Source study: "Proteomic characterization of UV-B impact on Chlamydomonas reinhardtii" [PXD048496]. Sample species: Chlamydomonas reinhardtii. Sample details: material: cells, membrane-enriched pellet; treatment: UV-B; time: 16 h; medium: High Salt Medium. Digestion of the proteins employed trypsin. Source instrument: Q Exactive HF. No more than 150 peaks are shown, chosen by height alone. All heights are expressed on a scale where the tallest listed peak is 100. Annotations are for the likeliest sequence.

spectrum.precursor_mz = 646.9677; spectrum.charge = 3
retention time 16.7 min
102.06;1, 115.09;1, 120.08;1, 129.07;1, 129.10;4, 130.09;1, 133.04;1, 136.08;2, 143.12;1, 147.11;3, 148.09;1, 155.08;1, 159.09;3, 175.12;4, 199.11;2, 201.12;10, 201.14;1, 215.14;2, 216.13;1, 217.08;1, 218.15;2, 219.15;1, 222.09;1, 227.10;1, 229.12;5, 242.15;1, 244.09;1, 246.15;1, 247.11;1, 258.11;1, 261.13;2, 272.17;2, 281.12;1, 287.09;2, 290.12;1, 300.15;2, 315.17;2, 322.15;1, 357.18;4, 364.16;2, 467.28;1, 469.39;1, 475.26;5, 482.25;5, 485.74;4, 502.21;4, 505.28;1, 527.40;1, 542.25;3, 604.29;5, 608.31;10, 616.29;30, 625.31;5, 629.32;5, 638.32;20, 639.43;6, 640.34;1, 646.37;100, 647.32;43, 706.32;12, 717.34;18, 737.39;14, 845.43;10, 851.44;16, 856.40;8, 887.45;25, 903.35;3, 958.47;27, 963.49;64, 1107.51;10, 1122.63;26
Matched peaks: 175.12 -> y1 +R, 475.26 -> y4 +SNV, 638.32 -> y5 +Y, 737.39 -> y6 +V, 963.49 -> y8 +PE, 482.25 -> y8(2+), 129.07 -> b2 +GA, 102.06 -> imm(E), 136.08 -> imm(Y)
Sequences that fit:
1) GAQDDM(ox)DKVPEVYSNVR, probability 90%
PTMs: oxidation on M6
Monoisotopic mass: 1937.8789 Da
Precursor error: +1.2 ppm
Bond coverage: 6 of 16
Protein: FAD-binding domain-containing protein (CHLRE_11g468350v5, A0A2K3D846)
Position in protein: 483-499
Taxon: Chlamydomonas reinhardtii
Residues the ladder does not order: G1-A2, Q3-V9, P10-E11, S14-V16